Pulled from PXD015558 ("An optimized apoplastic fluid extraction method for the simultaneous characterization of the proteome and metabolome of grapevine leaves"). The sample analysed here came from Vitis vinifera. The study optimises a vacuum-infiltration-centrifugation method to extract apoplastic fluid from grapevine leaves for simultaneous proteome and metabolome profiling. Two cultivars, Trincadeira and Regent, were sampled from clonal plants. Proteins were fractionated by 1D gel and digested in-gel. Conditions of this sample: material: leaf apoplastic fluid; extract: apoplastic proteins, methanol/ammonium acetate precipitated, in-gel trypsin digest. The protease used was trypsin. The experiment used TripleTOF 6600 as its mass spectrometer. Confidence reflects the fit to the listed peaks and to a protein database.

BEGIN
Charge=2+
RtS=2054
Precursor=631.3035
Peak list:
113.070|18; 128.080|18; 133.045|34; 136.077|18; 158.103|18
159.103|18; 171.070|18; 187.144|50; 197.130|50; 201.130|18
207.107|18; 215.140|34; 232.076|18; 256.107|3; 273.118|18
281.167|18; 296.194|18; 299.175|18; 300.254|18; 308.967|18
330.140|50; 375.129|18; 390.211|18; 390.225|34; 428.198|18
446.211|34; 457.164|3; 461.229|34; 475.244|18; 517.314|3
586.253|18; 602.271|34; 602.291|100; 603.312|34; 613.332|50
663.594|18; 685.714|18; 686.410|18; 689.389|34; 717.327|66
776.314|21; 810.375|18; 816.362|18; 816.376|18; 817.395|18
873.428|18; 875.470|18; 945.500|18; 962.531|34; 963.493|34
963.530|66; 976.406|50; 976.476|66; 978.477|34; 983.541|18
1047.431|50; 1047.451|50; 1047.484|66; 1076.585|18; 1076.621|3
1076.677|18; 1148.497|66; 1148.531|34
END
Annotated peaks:
390.211	y(3) +GWK
602.291	y(5) +PD
717.327	y(6) +D
816.376	y(7) +V
976.406	y(8) +C(cam)
1047.451	y(9) +A
1148.497	y(10) +T
215.140	b(2) +IT
446.211	b(4) +AC(cam)
197.130	b(2)-H2O
428.198	b(4)-H2O
187.144	a(2)
375.129	C(cam)VD internal
133.045	Imm-C(cam)
Peptide matches:
1. ITAC(cam)VDPDGWK - good, 90%
PTMs: carbamidomethylation on C4; Formula: C55H84N14O18S; Error: +9.2 ppm; Intensity explained: 33%; Backbone bonds with an ion: 7 of 10; Measured neutral mass: 1260.592 Da